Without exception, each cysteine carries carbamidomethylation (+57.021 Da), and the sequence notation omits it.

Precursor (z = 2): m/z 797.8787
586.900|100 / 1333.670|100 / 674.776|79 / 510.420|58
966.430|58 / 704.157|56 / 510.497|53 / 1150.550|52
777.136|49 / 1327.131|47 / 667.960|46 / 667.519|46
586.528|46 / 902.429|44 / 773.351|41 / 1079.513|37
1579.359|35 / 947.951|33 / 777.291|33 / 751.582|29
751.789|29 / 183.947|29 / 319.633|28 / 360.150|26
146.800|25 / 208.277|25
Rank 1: ASTGQAINSM(+15.99)EAGVSR 0.60
Matched peaks: y9 = 966.430; y11 = 1150.550; y9-CH4SO = 902.429; y10 = 1079.513

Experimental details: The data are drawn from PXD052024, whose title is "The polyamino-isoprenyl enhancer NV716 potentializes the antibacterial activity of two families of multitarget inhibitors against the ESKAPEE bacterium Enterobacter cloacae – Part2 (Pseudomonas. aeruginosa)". The sample analysed here came from Pseudomonas aeruginosa BWHPSA046. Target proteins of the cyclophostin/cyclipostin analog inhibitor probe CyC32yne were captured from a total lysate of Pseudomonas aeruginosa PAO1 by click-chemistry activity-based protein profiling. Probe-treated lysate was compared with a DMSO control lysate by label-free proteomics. Sample conditions: strain: PAO1; material: total cell lysate; extract: streptavidin enrichment of desthiobiotin-clicked proteins. The proteins had been digested by trypsin. The measurements were made on Q Exactive Plus. These are deconvoluted peaks, so an ion of higher charge, the precursor included, can appear at its 1+ m/z.